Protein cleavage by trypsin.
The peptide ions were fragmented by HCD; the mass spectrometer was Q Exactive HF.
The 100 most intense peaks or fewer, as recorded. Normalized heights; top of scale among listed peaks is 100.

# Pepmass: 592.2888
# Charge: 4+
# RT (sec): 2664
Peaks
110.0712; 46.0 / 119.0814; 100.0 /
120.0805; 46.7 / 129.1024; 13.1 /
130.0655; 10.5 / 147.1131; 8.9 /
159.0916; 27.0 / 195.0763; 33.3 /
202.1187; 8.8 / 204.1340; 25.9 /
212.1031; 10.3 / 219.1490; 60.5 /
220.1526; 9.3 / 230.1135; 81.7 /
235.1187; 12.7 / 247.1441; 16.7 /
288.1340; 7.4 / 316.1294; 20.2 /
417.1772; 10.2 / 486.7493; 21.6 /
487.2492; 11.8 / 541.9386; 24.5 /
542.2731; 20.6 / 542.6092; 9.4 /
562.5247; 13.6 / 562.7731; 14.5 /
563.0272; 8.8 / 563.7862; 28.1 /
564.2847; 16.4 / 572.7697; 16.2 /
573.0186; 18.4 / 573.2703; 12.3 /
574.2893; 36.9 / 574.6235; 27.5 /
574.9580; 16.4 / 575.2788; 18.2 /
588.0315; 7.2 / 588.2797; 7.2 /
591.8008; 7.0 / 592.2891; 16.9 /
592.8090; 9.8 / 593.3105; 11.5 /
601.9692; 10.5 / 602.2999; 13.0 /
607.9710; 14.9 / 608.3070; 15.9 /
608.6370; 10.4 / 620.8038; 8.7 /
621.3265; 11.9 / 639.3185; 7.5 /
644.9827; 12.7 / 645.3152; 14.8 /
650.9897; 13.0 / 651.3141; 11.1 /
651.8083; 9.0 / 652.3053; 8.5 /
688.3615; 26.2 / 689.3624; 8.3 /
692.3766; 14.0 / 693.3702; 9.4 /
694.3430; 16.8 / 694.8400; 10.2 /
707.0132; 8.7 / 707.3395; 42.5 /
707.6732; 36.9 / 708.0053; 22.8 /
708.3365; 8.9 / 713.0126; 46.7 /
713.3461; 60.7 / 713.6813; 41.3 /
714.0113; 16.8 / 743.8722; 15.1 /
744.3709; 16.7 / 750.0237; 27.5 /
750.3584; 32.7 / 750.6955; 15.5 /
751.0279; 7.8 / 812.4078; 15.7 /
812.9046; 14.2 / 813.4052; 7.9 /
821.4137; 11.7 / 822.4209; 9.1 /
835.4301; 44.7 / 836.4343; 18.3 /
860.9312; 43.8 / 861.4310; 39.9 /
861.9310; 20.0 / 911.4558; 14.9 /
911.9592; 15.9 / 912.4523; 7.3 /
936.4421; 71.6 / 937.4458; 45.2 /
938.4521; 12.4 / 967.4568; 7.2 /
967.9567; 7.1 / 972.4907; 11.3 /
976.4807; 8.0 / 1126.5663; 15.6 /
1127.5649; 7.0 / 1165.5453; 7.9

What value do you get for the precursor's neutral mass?
2365.126 Da = 4 × (m/z − 1.00728).

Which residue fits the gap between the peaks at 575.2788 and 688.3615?
Difference 113.0827, in line with leucine or isoleucine (L/I) (residue mass 113.0841).

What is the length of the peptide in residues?
Number of residues: 20.

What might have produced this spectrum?
TQWETPHVFNPGHFLNQEGK
Match confidence: 99%

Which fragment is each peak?
230.1135: b2 | 713.3461: y18^3 isotope | 219.1490: int. VF-CO | 120.0805: Imm-F | 713.0126: y18^3 | 110.0712: Imm-H | 835.4301: y7 | 860.9312: y15^2 | 713.6813: y18^3 2nd isotope | 861.4310: y15^2 isotope | 574.2893: y15^3 | 563.7862: y10^2 | 574.6235: y15^3 isotope | 159.0916: Imm-W | 688.3615: y6 | 204.1340: y2 | 541.9386: y14^3 | 486.7493: y8^2 | 542.2731: y14^3 isotope | 316.1294: int. WE | 861.9310: y15^2 2nd isotope | 836.4343: y7 isotope | 575.2788: y5 | 592.2891: p^4 | 714.0113: y18^3 3rd isotope | 694.3430: y12^2 | 744.3709: y13^2 isotope | 247.1441: int. VF | 564.2847: y10^2 isotope | 574.9580: y15^3 2nd isotope | 608.3070: y16^3 isotope | 911.9592: y16^2 isotope | 812.4078: y14^2 | 1126.5663: y10 | 743.8722: y13^2 | 607.9710: y16^3 | 911.4558: y16^2 | 812.9046: y14^2 isotope | 129.1024: y1-H2O | 650.9897: y17^3 | 235.1187: int. PH | 487.2492: y8^2 isotope | 972.4907: y8 | 608.6370: y16^3 2nd isotope | 212.1031: b2-H2O | 417.1772: int. WET | 694.8400: y12^2 isotope | 542.6092: y14^3 2nd isotope | 220.1526: int. VF-CO isotope | 147.1131: y1 | 202.1187: a2 | 620.8038: y11^2 | 689.3624: y6 isotope | 813.4052: y14^2 2nd isotope | 288.1340: int. WE-CO | 967.4568: y17-NH3^2 | 588.0315: p-NH3^4 | 588.2797: p-NH3^4 isotope | 967.9567: y17-NH3^2 isotope | 1127.5649: y10 isotope